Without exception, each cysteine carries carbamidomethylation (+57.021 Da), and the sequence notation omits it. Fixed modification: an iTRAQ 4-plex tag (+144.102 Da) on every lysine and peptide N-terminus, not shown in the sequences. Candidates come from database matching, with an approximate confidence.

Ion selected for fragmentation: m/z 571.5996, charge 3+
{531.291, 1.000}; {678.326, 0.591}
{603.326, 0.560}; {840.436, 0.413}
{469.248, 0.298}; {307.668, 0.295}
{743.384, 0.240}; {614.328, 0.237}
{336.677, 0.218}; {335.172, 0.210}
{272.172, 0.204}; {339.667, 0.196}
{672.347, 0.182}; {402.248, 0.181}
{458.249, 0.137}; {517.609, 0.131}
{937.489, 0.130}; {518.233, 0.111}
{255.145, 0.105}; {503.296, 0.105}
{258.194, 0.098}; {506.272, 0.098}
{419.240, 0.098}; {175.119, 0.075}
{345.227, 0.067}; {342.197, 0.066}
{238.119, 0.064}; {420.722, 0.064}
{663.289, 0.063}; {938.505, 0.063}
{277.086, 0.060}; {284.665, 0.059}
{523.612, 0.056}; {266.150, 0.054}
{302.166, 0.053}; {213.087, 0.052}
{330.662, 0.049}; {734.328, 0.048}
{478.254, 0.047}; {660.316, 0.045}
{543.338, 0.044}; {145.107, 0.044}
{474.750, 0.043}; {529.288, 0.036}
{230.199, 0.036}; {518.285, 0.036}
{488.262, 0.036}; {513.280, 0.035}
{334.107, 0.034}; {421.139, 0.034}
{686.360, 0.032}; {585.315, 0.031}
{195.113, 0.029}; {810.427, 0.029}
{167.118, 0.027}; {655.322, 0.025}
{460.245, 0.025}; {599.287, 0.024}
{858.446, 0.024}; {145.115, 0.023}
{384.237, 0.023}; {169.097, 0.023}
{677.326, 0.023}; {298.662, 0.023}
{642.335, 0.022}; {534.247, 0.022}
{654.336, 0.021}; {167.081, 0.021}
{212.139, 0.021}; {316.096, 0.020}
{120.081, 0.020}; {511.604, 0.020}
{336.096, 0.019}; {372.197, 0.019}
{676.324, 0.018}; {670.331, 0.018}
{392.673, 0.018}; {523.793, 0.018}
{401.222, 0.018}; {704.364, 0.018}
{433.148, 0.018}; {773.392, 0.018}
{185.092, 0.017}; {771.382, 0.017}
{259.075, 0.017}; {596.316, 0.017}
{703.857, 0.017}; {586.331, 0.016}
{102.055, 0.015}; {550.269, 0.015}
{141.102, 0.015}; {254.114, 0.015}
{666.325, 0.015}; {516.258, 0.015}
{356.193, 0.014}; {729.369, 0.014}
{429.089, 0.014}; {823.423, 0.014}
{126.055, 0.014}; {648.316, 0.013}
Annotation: {"175.12": "y1", "272.17": "y2", "419.24": "y3", "506.27": "y4", "603.33": "y5", "302.17": "y5++", "518.23": "y9++", "258.19": "b1", "345.23": "b2", "402.25": "b3", "531.29": "b4", "678.33": "b5", "255.15": "y2-NH3", "488.26": "y4-H2O", "585.32": "y5-H2O", "672.35": "y6-H3PO4", "336.68": "y6-H3PO4++", "743.38": "y7-H3PO4", "372.20": "y7-H3PO4++", "840.44": "y8-H3PO4", "420.72": "y8-H3PO4++", "937.49": "y9-H3PO4", "469.25": "y9-H3PO4++", "384.24": "b3-H2O", "513.28": "b4-H2O", "614.33": "b5-CH4SO", "660.32": "b5-H2O", "230.20": "a1", "503.30": "a4", "550.27": "precursor-CH4SO+++", "141.10": "internal PA-CO", "167.08": "internal PS-H2O", "167.12": "internal PP-CO", "169.10": "internal PA", "185.09": "internal PS", "195.11": "internal PP", "259.08": "internal EM(ox)-H2O", "266.15": "internal PPA", "277.09": "internal EM(ox)", "316.10": "internal GEM(ox)-H2O", "334.11": "internal GEM(ox)", "336.10": "internal PAS(ph)", "421.14": "internal SGEM(ox)", "433.15": "internal PPAS(ph)", "102.06": "Imm-E", "120.08": "Imm-F", "145.11": "tag ion", "938.51": "y9-H3PO4 isotope"}
Peptide call: LSGEM(ox)PPAS(ph)PSFPR
How sure: 0.99
Next best: none found
Mods: oxidation on M5 and phosphorylation on S9 | Molecular formula: C69[13C]3H114N18[15N]O25PS | Theoretical neutral mass: 1711.7763 Da | Error: +0.4 ppm | Backbone bonds with an ion: 10 of 13 | Order not fixed by the main ion series: P6-S9

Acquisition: Species sampled: Homo sapiens. Sample conditions: strain: HCT116; material: cells; extract: IMAC phosphopeptide enrichment; itraq mix: metastatic clone (116, 117) and non-metastatic parent clone (114, 115). Protease: trypsin. Measurements were performed with LTQ Orbitrap Velos as the instrument.